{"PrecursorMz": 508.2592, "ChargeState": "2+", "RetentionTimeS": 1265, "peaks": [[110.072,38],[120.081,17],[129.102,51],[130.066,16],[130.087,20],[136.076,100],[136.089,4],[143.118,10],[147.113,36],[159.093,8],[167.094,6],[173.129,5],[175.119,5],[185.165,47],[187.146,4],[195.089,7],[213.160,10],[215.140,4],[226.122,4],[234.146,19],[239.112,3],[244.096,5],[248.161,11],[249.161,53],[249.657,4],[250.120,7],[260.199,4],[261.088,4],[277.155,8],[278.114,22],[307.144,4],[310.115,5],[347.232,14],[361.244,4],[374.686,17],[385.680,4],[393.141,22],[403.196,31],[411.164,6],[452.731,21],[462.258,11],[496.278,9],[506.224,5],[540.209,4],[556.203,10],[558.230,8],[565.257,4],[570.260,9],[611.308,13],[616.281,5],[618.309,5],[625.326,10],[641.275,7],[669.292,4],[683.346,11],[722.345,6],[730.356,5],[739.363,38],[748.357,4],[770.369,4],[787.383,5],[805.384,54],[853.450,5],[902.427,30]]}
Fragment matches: y1 +K (147.11) | y2 +S (234.15) | y3 +I (347.23) | y4 +D (462.26) | y5 +Y (625.33) | y6 +N (739.36) | y7 +Y (902.43) | b2 +IY (277.16) | b5 +NYD (669.29) | y1-H2O (129.10) | y1-NH3 (130.09) | y6-NH3 (722.35) | a2 (249.16) | internal NYD (393.14) | internal NYDI (506.22) | internal YNYD (556.20) | Imm-Y (136.08)
Ranking: {"IYNYDISK": "near certain"}
Chemical formula: C47H70N10O15 | Calculated mass: 1014.5022 Da | Error: +1.6 ppm | Matched intensity: 47% | Cleavages seen: 7 of 7 | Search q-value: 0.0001 | Measured neutral mass: 1014.504 Da | Residues whose order the peaks leave open: none

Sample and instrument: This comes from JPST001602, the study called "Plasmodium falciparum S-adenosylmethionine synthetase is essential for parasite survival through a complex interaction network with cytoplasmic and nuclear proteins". The sample: organism: Plasmodium falciparum; strain: NF54; extract: streptavidin pull-down of biotinylated proteins; method: nanoLC-MS/MS Orbitrap Exploris 480 DDA positive mode. Protein cleavage by trypsin. MS2 fragmentation method: HCD.